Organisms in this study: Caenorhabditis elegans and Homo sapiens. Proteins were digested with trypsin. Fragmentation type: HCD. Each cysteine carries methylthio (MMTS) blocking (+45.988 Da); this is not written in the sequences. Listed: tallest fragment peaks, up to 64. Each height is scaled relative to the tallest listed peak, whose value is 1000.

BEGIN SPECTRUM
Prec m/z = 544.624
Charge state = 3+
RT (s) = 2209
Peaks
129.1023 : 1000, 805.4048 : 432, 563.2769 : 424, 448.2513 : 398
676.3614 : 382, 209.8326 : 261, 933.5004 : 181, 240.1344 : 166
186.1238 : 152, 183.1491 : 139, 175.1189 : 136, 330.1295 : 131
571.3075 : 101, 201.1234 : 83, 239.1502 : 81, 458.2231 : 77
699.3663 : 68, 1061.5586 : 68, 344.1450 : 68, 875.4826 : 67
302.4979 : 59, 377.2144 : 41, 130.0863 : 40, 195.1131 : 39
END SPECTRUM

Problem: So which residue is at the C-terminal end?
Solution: Arginine, R.

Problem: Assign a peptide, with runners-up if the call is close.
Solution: KVDDIQKEIDATTR
Certainty: 99%
Not ruled out: none

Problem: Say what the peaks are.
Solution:
805.4048	y7
563.2769	y5
448.2513	y4
676.3614	y6
933.5004	y8
175.1189	y1
330.1295	int. VDD
571.3075	b5
458.2231	b4
699.3663	b6
1061.5586	y9
344.1450	int. DDI
377.2144	y3